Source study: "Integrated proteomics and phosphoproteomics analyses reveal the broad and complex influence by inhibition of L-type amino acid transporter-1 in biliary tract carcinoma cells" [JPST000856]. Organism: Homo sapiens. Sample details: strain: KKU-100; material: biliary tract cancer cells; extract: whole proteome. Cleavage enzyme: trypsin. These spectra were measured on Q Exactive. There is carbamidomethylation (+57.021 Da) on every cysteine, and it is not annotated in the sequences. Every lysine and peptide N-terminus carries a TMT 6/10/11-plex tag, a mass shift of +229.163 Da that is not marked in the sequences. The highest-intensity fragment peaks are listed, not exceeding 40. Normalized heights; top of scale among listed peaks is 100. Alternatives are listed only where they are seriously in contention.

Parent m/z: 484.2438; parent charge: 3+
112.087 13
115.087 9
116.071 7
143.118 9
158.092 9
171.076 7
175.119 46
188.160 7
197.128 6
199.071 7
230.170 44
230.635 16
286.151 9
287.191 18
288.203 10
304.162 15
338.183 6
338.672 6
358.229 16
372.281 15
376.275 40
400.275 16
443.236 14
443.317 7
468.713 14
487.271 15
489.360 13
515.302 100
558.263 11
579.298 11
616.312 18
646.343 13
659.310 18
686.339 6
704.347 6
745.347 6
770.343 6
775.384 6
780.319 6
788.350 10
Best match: GLDMETDRER
Estimated probability: 0.99
Could also be: none found
Modified residues: only the fixed ones
Chemical formula: C55[13C]4H100N17[15N]O22S
Calculated mass: 1449.7085 Da
Error: +0.7 ppm
Explained intensity: 65%
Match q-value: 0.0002
Protein: Helicase MOV-10 (MOV10, Q9HCE1)
Organism: Homo sapiens
Precursor neutral mass: 1449.710 Da
Peak labels: 112.087 -> Imm-R-NH3 | 158.092 -> y1-NH3 | 175.119 -> y1 | 230.170 -> intact tag | 230.635 -> y3^2+ | 286.151 -> y2-H2O | 287.191 -> b1 | 304.162 -> y2 | 338.672 -> y5^2+ | 372.281 -> a2 | 400.275 -> b2 | 443.236 -> y3-NH3 | 468.713 -> y7^2+ | 515.302 -> b3 | 558.263 -> y4-NH3 | 646.343 -> b4 | 659.310 -> y5-NH3 | 775.384 -> b5 | 788.350 -> y6-NH3